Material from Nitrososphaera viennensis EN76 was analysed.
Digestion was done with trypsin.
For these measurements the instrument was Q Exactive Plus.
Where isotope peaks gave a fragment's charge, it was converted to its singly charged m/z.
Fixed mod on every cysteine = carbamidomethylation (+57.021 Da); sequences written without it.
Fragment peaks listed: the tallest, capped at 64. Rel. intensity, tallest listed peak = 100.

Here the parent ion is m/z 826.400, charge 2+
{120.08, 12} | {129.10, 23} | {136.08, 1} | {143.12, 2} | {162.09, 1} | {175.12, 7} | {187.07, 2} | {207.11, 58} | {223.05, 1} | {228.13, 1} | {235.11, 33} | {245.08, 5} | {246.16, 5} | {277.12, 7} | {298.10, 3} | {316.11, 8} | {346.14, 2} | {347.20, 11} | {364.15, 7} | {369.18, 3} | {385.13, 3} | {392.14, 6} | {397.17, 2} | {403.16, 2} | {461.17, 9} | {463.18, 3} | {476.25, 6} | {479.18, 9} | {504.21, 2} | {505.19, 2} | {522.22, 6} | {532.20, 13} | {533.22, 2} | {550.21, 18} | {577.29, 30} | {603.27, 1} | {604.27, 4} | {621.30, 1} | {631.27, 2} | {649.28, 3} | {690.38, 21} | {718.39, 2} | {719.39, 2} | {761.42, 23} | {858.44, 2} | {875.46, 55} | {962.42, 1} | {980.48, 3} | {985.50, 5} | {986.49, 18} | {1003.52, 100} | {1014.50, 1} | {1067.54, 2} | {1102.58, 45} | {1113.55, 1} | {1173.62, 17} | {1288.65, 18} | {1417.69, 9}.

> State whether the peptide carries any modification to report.
No, there is none to report.

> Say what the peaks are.
175.12 -> y1, 246.16 -> y2, 347.20 -> y3, 476.25 -> y4, 577.29 -> y5, 690.38 -> y6, 761.42 -> y7, 875.46 -> y8, 1003.52 -> y9, 1102.58 -> y10, 1173.62 -> y11, 1288.65 -> y12, 1417.69 -> y13, 235.11 -> b2, 364.15 -> b3, 479.18 -> b4, 550.21 -> b5, 649.28 -> b6, 962.42 -> b9, 985.50 -> y9-H2O, 986.49 -> y9-NH3, 346.14 -> b3-H2O, 461.17 -> b4-H2O, 532.20 -> b5-H2O, 631.27 -> b6-H2O, 207.11 -> a2, 522.22 -> a5, 187.07 -> int(DA), 228.13 -> int(VQ), 245.08 -> int(ED), 277.12 -> int(FE), 298.10 -> int(EDA-H2O), 316.11 -> int(EDA), 392.14 -> int(FED), 463.18 -> int(FEDA), 120.08 -> Imm-F

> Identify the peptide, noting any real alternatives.
SFEDAVQNAITETAR - 99%